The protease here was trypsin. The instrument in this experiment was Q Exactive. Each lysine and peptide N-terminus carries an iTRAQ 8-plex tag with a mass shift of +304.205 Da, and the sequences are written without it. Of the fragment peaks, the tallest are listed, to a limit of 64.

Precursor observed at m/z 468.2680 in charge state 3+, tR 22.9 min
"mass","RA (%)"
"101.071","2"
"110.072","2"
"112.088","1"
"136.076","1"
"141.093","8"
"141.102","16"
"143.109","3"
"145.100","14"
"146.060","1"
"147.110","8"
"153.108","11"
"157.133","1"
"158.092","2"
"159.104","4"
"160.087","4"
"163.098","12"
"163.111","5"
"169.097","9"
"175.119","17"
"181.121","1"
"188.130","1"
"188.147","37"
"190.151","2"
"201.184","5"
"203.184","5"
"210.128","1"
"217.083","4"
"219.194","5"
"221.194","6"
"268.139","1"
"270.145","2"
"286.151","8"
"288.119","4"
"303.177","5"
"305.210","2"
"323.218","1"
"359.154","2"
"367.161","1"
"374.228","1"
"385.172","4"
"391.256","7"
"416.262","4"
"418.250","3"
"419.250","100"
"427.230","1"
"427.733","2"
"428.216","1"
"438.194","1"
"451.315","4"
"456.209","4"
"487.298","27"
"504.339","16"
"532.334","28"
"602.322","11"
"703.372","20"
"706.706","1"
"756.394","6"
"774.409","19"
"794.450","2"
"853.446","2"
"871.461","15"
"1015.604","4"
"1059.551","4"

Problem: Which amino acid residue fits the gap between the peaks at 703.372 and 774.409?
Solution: Observed difference: 71.037. Matching residue: alanine (A). Residue mass: 71.037.

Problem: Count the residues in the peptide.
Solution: Length: 10 residues.

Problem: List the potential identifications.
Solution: NLPATDAIQR
Confidence: 0.99

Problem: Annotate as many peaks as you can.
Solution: 101.071 -> imm Q; 112.088 -> imm R-NH3; 141.102 -> internal PA-CO; 158.092 -> y1-NH3; 169.097 -> internal PA; 175.119 -> y1; 217.083 -> internal TD; 270.145 -> internal PAT; 286.151 -> y2-NH3; 288.119 -> internal ATD; 303.177 -> y2; 305.210 -> whole tag; 359.154 -> internal ATDA; 385.172 -> internal PATD; 391.256 -> a1; 416.262 -> y3; 419.250 -> b1; 427.230 -> y8-H2O++; 428.216 -> internal DAIQ; 456.209 -> internal PATDA; 487.298 -> y4; 504.339 -> a2; 532.334 -> b2; 602.322 -> y5; 703.372 -> y6; 756.394 -> y7-H2O; 774.409 -> y7; 853.446 -> y8-H2O; 871.461 -> y8

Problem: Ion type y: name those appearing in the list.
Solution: y1, y2, y3, y4, y5, y6, y7 and y8.

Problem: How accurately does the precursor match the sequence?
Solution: The error is -4.3 ppm, given a calculated m/z of 468.2700.

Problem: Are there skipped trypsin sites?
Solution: None.

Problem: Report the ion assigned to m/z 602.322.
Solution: m/z: 602.322 | Ion: y5 | Description: the last 5 residues (DAIQR), charge 1+